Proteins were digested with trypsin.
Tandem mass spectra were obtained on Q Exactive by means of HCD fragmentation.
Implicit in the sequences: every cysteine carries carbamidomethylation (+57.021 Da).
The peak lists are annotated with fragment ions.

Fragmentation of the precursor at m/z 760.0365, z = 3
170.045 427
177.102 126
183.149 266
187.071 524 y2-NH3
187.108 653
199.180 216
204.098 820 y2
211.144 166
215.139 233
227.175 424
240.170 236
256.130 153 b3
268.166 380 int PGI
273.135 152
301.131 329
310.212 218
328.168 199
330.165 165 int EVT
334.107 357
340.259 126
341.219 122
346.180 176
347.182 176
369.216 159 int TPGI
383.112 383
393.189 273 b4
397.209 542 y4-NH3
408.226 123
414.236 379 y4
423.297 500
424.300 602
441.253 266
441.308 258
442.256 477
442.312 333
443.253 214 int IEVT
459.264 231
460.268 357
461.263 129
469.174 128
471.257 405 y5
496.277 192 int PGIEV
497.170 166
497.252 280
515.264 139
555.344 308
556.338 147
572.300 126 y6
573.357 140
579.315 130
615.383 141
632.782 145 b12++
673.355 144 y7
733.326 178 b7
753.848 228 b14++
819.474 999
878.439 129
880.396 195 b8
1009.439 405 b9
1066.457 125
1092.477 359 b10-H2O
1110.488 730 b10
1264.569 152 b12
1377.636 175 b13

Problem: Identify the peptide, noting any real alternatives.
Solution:
1) TPGHPENFETPGIEVTTGPLGQ	0.99

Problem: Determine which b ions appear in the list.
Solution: b3, b4, b7, b8, b9, b10, b12, b13 and b14.

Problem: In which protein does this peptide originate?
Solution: Transketolase-1, chloroplastic (TKL-1, Q8RWV0, Arabidopsis thaliana), residues 175 to 196 (other genes whose proteins hold it: 1).

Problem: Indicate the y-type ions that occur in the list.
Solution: y2, y4, y5, y6 and y7.

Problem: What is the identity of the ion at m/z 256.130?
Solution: The ion b3 accounts for m/z 256.130: the first 3 residues (TPG), charge 1+.